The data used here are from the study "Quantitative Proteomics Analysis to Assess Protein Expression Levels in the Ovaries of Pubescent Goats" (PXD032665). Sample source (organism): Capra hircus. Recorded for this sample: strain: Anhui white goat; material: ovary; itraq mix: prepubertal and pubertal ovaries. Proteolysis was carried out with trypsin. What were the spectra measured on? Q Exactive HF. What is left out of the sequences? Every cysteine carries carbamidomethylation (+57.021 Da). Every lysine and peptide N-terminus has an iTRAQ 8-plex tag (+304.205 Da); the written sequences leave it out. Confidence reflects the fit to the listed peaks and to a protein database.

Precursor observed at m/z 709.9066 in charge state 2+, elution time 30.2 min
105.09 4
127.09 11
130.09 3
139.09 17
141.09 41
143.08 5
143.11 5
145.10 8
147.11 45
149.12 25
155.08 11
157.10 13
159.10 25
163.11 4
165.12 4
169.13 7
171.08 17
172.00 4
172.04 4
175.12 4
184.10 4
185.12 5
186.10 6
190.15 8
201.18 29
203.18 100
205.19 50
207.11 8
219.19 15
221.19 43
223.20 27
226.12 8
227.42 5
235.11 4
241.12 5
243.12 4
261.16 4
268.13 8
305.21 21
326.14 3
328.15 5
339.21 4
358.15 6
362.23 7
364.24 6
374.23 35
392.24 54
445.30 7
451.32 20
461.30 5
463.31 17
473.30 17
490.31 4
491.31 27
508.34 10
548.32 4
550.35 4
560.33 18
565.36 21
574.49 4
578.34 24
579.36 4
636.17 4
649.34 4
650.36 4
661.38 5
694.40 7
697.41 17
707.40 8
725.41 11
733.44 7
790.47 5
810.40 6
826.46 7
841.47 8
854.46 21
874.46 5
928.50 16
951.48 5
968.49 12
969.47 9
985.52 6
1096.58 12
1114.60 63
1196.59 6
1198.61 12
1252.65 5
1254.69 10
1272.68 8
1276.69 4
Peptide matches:
- SVSFENK: 99%
Chemical formula: C49[13C]14H103N15[15N]2O19 | Matched intensity: 26% | Cleavages seen: 6 of 6 | Protein: Zona pellucida sperm-binding protein 2 (ZP2, A0A8C2RY45) | Residues: 281-287 | Observed mass: 1417.799 Da | Residues whose order the peaks leave open: none
Assigned peaks: {"392.24": "b1", "491.31": "b2", "578.34": "b3", "854.46": "b5", "565.36": "y2", "451.32": "y1", "560.33": "b3-H2O", "463.31": "a2", "473.30": "b2-H2O", "697.41": "a4", "928.50": "y5", "968.49": "b6", "725.41": "b4", "841.47": "y4", "707.40": "b4-H2O", "826.46": "a5", "694.40": "y3", "364.24": "a1", "951.48": "b6-NH3", "550.35": "a3"}